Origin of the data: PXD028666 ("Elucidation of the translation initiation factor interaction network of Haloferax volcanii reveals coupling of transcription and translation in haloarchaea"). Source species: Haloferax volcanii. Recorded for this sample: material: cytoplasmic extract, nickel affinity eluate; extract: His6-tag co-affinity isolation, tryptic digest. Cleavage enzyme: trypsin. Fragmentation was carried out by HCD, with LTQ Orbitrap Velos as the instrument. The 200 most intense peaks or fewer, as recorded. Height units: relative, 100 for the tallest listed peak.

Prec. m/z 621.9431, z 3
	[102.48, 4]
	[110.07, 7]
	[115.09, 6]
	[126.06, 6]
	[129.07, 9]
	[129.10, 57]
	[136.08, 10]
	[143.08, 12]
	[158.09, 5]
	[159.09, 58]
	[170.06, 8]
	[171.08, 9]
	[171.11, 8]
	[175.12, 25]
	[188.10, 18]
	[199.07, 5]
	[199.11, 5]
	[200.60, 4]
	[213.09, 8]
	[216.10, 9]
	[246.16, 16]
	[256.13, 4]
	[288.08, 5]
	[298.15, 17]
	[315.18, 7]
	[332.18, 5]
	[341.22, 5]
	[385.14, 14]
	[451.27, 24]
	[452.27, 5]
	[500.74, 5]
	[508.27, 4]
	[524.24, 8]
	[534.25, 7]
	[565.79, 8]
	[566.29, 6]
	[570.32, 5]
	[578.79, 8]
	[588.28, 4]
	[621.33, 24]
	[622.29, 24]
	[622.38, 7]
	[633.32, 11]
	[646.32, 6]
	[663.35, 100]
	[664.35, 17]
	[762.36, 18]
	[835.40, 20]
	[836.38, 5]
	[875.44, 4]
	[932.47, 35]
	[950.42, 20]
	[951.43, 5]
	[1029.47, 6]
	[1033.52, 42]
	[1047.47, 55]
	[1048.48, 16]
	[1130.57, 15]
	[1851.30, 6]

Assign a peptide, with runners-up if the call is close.
NTDGDWKPN(+0.98)GDPDYLR
Estimated probability: 0.98

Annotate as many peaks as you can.
136.08,imm Y
158.09,y1-NH3
159.09,imm W
175.12,y1
188.10,a2
199.07,b2-NH3
213.09,internal-PN(+0.98)
216.10,b2
288.08,internal-DGD
315.18,internal-WK
332.18,y5^2+
385.14,internal-PN(+0.98)GD
451.27,y3
452.27,y3 isotope
524.24,y9^2+
588.28,y10^2+
646.32,y5-NH3
663.35,y5
664.35,y5 isotope
835.40,y7
950.42,y8
951.43,y8 isotope
1029.47,y9-H2O
1047.47,y9
1048.48,y9 isotope